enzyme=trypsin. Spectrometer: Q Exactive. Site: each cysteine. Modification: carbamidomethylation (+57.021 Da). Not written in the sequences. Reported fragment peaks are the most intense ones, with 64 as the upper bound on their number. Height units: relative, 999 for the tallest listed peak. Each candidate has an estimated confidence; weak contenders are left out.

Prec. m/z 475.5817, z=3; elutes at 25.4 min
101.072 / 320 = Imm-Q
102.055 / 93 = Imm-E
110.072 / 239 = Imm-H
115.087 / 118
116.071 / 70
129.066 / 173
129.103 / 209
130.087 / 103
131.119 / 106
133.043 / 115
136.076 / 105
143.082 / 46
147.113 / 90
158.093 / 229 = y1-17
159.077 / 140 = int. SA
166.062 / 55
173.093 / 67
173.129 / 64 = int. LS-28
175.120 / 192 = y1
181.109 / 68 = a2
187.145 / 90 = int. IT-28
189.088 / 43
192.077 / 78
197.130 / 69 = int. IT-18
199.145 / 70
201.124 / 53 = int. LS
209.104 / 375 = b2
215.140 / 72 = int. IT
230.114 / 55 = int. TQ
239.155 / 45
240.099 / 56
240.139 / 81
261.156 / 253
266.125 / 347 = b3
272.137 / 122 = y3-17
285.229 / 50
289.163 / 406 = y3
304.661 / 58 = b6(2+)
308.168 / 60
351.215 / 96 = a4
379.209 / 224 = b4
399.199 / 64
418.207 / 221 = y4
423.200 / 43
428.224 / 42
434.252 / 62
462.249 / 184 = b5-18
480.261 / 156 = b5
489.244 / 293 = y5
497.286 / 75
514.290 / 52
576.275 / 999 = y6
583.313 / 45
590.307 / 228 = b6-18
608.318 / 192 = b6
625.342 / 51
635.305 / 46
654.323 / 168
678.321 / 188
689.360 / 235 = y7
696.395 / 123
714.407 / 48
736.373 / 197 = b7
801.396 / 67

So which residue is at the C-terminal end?
Residue: arginine (R).

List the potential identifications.
AHGITQQLSAEGGR
P(correct): 99%

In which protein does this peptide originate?
DUF4928 domain-containing protein (HMPREF9195_02163, A0AA87NN99, Treponema medium), residues 67 to 80.

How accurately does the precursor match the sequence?
Error +4.5 ppm vs. calculated m/z 475.5795.

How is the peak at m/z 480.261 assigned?
It is b5 at m/z 480.261: the first 5 residues (AHGIT), charge 1+.